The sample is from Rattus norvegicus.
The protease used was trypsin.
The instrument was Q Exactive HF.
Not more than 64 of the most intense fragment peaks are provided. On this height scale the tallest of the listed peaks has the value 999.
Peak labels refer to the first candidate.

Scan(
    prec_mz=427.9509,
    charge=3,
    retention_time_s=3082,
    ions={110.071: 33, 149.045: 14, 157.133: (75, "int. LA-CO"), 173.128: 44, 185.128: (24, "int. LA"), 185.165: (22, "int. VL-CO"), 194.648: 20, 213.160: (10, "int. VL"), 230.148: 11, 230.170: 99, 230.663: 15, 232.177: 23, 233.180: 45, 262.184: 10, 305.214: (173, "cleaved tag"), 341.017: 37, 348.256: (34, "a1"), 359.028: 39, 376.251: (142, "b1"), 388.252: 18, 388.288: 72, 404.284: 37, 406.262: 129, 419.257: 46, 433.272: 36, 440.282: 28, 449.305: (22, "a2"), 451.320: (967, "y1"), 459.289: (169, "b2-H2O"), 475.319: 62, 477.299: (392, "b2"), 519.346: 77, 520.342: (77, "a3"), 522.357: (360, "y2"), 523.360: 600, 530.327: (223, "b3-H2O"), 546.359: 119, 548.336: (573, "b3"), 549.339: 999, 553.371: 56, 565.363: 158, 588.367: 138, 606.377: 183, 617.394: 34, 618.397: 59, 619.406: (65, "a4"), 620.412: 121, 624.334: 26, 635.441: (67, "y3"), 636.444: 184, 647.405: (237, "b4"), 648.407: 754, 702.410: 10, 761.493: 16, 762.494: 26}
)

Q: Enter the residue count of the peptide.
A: Peptide length = 7 residues.

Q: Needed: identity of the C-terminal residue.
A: It is lysine (K).

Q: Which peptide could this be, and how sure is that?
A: (+304.21)-ATAVLAK(+304.21)
ID confidence: 99%

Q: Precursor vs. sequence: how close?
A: The computed m/z is 427.9510; the error is therefore -0.3 ppm.